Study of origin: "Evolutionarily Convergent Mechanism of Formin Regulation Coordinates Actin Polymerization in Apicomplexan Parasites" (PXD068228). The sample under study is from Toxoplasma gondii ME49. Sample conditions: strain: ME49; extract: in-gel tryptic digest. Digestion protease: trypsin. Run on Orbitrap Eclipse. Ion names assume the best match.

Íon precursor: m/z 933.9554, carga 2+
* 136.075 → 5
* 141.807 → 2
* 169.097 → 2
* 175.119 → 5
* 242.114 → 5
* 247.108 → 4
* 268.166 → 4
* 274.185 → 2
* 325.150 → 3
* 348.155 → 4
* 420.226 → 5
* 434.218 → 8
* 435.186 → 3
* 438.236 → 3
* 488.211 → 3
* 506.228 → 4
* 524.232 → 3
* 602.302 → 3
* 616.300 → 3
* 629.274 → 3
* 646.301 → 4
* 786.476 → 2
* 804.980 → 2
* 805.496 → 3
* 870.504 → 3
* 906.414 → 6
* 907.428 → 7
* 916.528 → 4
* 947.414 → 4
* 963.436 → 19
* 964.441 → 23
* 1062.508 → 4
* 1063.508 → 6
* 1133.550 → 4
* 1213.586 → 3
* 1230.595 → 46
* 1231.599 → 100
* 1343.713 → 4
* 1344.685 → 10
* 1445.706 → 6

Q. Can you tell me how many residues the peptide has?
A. Its length is 17 residues.

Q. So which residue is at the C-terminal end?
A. R (arginine).

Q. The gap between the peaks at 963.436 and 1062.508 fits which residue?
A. Peak-to-peak difference 99.072; matches valine (V), residue mass 99.068.

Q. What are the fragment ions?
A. y1 +R = 175.119, y2 +V = 274.185, y3 +C[+57.0215] = 434.218, y5 +PD = 646.301, y7 +PY = 906.414, y8 +G = 963.436, y9 +V = 1062.508, y10 +A = 1133.550, y11 +P = 1230.595, b5 = 524.232, y5-NH3 = 629.274, y11-NH3 = 1213.586, b3-H2O = 242.114, b5-H2O = 506.228, PAV internal = 268.166, imm Y = 136.075

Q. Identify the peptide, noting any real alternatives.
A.
1) ASTYTLPAVGPYPDC[+57.0215]VR	confident

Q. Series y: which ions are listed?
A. y1, y2, y3, y5, y7, y8, y9, y10 and y11.

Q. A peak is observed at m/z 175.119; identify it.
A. The peak at m/z 175.119 belongs to y1, i.e. the last residue (R), charge 1+.